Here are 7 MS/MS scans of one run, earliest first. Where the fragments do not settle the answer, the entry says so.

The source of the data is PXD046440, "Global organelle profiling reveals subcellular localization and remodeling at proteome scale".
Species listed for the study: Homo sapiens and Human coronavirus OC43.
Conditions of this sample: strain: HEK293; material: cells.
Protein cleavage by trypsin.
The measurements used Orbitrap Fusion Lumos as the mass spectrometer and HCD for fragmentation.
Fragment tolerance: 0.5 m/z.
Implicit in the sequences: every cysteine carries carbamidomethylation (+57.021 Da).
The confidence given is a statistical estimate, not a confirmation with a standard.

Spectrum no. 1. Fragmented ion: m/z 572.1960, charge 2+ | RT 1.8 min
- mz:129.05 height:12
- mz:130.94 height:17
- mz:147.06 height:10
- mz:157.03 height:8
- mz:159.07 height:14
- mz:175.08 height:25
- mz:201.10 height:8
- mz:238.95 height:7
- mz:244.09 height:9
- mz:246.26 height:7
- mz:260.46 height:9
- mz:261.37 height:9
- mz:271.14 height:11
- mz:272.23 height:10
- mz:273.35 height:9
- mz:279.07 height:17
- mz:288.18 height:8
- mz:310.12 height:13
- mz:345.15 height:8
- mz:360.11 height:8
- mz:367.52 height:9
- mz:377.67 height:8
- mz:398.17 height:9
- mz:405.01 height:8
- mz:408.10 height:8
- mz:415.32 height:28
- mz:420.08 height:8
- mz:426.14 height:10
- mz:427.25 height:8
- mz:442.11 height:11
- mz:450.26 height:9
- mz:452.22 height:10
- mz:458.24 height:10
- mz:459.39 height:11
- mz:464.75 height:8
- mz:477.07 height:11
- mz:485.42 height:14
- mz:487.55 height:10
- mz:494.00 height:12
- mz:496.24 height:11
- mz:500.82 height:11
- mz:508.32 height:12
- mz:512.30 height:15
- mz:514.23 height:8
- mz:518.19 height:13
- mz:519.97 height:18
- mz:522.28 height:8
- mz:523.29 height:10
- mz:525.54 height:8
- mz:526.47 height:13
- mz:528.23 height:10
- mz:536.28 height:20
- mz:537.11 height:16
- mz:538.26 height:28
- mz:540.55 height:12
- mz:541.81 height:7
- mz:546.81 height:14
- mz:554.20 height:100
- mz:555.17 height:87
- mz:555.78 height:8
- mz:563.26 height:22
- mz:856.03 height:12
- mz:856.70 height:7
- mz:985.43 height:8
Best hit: unassigned

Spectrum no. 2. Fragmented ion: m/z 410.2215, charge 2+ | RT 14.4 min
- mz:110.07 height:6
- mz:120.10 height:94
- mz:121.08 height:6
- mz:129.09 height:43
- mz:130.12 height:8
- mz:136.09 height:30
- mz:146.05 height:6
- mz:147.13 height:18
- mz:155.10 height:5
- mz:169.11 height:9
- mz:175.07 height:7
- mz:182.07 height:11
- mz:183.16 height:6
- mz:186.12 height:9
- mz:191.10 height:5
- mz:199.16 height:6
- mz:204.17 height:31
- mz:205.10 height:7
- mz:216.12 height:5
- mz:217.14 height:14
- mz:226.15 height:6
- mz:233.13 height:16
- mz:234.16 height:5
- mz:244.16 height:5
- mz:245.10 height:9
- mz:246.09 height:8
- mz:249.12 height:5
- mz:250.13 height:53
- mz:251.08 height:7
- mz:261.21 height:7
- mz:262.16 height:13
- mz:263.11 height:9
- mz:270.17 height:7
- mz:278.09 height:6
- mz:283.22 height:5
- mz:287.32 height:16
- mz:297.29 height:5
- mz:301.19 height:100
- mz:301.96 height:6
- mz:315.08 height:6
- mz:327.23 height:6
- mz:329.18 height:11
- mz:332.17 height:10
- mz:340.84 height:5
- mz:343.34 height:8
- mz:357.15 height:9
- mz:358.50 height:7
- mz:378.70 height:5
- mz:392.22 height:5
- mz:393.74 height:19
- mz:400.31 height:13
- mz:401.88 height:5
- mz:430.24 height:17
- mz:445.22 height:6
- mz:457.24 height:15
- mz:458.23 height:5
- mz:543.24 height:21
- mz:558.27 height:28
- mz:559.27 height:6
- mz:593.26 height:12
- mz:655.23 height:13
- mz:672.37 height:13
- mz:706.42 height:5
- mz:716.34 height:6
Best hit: FNTGPVGK [0.95]
Identified fragments:
mz,ion
147.13,y1
204.17,y2
400.31,y4
457.24,y5
558.27,y6
672.37,y7
262.16,b2
129.09,y1-H2O
186.12,y2-H2O
244.16,b2-H2O
245.10,b2-NH3
392.22,a4
458.23,y5 isotope
559.27,y6 isotope

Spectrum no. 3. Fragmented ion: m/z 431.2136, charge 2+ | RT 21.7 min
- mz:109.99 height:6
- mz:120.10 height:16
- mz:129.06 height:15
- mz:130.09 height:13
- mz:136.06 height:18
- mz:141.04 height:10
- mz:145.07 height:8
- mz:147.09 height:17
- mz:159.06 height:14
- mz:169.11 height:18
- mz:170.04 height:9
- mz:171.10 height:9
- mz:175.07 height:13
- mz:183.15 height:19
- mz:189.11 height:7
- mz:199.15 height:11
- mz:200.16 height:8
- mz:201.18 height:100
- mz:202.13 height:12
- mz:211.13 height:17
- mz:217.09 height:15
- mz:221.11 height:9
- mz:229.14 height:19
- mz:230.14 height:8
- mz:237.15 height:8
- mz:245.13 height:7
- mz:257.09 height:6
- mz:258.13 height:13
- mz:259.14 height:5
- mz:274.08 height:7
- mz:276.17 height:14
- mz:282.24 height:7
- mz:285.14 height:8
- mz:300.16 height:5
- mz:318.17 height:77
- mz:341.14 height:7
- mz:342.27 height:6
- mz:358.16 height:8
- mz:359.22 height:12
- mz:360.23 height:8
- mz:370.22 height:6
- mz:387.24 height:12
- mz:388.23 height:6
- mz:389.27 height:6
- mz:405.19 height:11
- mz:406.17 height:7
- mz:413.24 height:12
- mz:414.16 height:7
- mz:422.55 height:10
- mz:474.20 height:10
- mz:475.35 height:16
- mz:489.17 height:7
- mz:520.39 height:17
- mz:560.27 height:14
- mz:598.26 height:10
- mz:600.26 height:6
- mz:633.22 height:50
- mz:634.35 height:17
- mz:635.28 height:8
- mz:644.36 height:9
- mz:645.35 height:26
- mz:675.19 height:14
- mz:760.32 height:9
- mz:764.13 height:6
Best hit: DILDEEK [0.90]
Identified fragments:
mz,ion
147.09,y1
276.17,y2
405.19,y3
520.39,y4
633.22,y5
229.14,b2
258.13,y2-H2O
387.24,y3-H2O
211.13,b2-H2O
201.18,a2
634.35,y5 isotope

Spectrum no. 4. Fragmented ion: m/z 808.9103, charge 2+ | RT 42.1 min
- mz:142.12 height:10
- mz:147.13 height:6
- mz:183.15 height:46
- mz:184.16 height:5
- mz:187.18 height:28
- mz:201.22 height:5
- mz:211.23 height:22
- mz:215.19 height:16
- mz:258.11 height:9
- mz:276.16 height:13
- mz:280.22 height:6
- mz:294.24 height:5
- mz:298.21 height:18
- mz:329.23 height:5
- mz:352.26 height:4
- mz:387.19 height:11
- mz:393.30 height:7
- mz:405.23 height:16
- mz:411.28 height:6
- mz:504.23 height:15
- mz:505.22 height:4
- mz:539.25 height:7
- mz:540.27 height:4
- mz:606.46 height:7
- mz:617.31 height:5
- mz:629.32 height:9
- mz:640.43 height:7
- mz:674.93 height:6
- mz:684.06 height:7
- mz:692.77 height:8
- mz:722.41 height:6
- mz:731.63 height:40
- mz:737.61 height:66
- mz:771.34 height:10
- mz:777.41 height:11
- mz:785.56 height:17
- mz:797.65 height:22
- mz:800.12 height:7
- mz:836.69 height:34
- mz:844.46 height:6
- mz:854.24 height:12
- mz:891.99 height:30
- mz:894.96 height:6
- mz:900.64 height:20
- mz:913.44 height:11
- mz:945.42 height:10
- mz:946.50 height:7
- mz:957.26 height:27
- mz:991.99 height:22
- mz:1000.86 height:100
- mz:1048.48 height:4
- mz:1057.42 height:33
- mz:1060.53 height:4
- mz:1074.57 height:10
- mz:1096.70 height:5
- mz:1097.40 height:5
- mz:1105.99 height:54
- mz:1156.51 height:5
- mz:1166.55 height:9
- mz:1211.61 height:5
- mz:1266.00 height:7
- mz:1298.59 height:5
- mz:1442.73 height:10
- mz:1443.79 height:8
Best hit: GGVNDNFQGVLQNVR [0.60]
Identified fragments:
mz,ion
629.32,y5
785.56,y7
393.30,y7 2+
913.44,y8
1060.53,y9
1442.73,b14
539.25,b6-H2O
1211.61,b12-H2O
800.12,parent-H2O 2+
1443.79,b14 isotope

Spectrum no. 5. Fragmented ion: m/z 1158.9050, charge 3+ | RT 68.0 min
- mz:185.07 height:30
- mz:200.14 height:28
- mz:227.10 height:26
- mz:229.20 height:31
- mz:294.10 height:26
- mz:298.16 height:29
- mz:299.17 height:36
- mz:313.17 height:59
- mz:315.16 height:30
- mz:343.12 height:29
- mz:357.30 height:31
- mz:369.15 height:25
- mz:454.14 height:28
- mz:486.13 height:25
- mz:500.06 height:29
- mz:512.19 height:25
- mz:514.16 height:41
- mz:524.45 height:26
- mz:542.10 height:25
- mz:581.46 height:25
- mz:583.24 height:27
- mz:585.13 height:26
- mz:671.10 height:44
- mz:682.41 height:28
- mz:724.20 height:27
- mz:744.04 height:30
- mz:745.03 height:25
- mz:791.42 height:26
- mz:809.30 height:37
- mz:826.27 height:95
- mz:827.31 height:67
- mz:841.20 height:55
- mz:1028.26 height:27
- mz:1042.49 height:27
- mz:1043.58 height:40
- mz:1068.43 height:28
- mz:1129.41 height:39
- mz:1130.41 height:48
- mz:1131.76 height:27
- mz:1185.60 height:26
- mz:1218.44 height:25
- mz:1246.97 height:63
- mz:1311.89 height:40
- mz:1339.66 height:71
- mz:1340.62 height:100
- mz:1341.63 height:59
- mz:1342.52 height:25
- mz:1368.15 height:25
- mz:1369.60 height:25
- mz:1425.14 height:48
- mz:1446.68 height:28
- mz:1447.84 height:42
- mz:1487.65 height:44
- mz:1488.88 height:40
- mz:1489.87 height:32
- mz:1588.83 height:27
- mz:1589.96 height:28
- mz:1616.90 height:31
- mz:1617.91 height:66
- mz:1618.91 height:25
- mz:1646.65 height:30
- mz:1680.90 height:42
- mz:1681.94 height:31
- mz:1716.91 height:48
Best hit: no confident match

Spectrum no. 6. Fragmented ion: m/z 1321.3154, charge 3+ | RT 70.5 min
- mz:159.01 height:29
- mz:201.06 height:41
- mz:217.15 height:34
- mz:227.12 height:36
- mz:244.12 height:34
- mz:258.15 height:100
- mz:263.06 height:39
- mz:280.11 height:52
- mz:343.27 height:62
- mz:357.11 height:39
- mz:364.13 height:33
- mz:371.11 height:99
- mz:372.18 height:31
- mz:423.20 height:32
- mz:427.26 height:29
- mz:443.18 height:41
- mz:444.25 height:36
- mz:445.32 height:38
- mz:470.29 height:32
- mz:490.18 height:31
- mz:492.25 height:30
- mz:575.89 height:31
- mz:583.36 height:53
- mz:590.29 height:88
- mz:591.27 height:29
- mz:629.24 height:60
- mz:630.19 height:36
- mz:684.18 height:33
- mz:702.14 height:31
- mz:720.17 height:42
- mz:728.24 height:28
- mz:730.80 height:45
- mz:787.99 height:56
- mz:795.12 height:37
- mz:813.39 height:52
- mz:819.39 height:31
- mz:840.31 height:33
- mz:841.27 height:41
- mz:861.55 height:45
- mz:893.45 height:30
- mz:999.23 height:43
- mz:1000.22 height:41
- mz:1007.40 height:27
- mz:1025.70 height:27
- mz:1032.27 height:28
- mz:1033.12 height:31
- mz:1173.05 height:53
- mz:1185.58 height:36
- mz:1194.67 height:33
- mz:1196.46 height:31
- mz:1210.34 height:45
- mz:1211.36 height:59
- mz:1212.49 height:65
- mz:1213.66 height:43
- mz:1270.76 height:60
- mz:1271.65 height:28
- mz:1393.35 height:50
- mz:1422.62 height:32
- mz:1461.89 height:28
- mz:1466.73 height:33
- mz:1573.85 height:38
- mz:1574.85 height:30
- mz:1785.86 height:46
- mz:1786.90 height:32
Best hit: unassigned

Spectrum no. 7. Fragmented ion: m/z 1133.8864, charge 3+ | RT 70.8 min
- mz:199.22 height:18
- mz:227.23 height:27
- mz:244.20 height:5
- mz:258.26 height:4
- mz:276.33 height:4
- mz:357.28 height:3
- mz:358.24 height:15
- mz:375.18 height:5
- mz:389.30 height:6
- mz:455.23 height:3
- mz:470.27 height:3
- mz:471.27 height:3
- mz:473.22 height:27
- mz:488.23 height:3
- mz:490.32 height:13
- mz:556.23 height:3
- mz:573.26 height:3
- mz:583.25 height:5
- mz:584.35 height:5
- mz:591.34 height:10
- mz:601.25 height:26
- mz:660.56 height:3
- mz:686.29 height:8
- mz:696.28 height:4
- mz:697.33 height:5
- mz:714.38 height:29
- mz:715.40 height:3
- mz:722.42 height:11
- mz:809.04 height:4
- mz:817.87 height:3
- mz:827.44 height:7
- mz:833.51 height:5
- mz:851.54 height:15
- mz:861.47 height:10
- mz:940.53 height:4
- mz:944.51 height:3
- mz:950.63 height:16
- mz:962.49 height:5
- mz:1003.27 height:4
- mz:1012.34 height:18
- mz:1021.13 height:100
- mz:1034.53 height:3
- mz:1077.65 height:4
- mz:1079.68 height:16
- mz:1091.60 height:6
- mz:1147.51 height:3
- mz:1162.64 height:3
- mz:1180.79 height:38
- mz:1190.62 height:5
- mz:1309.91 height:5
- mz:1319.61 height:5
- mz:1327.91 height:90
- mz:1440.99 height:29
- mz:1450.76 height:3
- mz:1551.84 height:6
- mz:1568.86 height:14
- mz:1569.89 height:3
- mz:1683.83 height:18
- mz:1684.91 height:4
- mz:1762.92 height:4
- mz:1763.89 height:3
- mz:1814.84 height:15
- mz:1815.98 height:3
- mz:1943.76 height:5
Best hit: no confident match